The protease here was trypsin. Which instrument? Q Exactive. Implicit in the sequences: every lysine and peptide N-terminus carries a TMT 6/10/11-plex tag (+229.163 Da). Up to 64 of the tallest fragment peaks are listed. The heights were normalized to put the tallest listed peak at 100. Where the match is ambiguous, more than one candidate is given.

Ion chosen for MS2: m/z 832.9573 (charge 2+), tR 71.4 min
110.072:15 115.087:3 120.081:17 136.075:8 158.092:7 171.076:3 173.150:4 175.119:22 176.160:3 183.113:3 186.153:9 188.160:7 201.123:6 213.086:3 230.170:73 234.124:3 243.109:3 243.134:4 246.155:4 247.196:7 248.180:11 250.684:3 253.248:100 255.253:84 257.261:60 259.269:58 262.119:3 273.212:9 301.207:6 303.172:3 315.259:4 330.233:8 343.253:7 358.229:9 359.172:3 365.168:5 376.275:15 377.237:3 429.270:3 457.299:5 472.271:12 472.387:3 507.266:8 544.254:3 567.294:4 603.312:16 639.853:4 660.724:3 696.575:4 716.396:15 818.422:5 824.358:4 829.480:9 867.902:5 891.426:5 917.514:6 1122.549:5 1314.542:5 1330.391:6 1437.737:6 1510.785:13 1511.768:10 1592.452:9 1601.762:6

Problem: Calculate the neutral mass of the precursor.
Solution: Taking the proton mass 1.00728 off the m/z and then multiplying by 2 gives 1663.900 Da.

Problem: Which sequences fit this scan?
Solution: QNMILSLENFAR
Match confidence: high

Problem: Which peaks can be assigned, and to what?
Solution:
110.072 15 unassigned
115.087 3 unassigned
120.081 17 immonium F
136.075 8 unassigned
158.092 7 y1-NH3
171.076 3 unassigned
173.150 4 unassigned
175.119 22 y1
176.160 3 unassigned
183.113 3 unassigned
186.153 9 unassigned
188.160 7 unassigned
201.123 6 unassigned
213.086 3 unassigned
230.170 73 whole tag
234.124 3 unassigned
243.109 3 unassigned
243.134 4 unassigned
246.155 4 y2
247.196 7 unassigned
248.180 11 unassigned
250.684 3 unassigned
253.248 100 unassigned
255.253 84 unassigned
257.261 60 unassigned
259.269 58 unassigned
262.119 3 unassigned
273.212 9 unassigned
301.207 6 unassigned
303.172 3 unassigned
315.259 4 unassigned
330.233 8 a1
343.253 7 unassigned
358.229 9 b1
359.172 3 unassigned
365.168 5 unassigned
376.275 15 unassigned
377.237 3 unassigned
429.270 3 unassigned
457.299 5 unassigned
472.271 12 b2
472.387 3 unassigned
507.266 8 y4
544.254 3 unassigned
567.294 4 unassigned
603.312 16 b3
639.853 4 unassigned
660.724 3 unassigned
696.575 4 unassigned
716.396 15 b4
818.422 5 y7-H2O
824.358 4 unassigned
829.480 9 b5
867.902 5 unassigned
891.426 5 unassigned
917.514 6 unassigned
1122.549 5 unassigned
1314.542 5 unassigned
1330.391 6 unassigned
1437.737 6 unassigned
1510.785 13 unassigned
1511.768 10 unassigned
1592.452 9 unassigned
1601.762 6 unassigned

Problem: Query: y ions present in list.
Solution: y1, y2 and y4.

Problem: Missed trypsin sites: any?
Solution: The peptide contains none.